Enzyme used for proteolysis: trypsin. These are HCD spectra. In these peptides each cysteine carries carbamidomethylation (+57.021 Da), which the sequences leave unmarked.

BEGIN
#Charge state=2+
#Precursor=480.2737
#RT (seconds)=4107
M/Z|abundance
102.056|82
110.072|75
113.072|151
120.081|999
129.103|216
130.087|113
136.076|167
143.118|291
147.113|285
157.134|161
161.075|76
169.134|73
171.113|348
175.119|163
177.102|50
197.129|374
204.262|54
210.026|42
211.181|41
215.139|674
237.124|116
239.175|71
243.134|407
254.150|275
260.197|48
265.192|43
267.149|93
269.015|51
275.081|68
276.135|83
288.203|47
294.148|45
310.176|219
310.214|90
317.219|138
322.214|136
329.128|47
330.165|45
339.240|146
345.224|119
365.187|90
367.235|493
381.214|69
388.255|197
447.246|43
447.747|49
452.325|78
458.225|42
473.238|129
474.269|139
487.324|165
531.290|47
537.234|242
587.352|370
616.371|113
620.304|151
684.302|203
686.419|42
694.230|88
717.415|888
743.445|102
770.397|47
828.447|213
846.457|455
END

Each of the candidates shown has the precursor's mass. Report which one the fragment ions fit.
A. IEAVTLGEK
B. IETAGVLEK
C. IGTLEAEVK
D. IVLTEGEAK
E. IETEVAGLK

Chosen: E (IETEVAGLK). How many b and y ions does each candidate match? 4 for A, 5 for B, 3 for C, 2 for D and 9 for E.

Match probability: 99%
Fragment annotation: y7 717.415, a2 215.139, y8 846.457, b2 243.134, y1 147.113, y1-H2O 129.103, y8-H2O 828.447, y4 388.255, y5 487.324, y3 317.219, y1-NH3 130.087, y6 616.371, imm(E) 102.056, y2 260.197, int. TEV 330.165
Another precursor seems to contribute: AGFFGDAM[Oxidation]K, charge 2, m/z 480.22; its peaks: b3 276.135, y2 294.148, y3 365.187, y5 537.234, y6 684.302